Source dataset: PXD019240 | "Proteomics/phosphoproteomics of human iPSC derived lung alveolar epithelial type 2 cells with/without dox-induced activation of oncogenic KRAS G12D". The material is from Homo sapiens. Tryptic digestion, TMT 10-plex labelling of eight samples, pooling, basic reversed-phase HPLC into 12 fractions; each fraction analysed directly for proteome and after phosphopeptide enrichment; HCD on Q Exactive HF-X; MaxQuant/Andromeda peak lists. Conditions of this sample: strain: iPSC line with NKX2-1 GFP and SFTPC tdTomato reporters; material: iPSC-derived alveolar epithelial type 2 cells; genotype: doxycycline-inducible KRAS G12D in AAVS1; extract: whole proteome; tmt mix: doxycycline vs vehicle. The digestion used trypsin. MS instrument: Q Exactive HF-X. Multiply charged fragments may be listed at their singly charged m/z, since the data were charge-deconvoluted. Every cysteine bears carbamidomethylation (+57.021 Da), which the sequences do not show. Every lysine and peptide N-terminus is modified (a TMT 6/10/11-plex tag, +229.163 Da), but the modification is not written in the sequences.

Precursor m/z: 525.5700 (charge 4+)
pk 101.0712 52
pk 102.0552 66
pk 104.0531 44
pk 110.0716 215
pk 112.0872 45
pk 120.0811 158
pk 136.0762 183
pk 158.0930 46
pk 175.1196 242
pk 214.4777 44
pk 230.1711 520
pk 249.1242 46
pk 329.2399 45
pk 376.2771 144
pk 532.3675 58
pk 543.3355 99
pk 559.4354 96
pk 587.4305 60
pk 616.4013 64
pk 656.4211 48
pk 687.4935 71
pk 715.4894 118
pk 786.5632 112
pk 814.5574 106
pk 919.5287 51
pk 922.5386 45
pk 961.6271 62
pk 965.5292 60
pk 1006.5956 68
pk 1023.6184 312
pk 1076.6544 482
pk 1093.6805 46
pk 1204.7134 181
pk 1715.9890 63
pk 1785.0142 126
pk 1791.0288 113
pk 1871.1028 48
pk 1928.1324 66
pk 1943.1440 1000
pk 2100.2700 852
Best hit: KQVFDQYVKTR
Confidence: almost certain, 99%
Modified residues: only the fixed ones
Molecular formula: C88[13C]12H162N21[15N]3O24
Monoisotopic mass: 2098.2507 Da
Error: +0.1 ppm
Intensity explained: 48%
Backbone bonds with an ion: 7 of 10
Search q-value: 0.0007
Neutral mass: 2098.251 Da
Order not shown by the fragments: Y7-T10
Annotated peaks: 230.1711 is intact tag; 1076.6544 is b5; 1023.6184 is y6; 175.1196 is y1; 136.0762 is imm(Y); 1204.7134 is b6; 120.0811 is imm(F); 715.4894 is b2; 786.5632 is a3; 814.5574 is b3; 559.4354 is a1; 687.4935 is a2; 1006.5956 is y6-NH3; 616.4013 is y3-NH3; 961.6271 is b4; 587.4305 is b1; 101.0712 is imm(Q); 158.0930 is y1-NH3; 112.0872 is imm(R-NH3)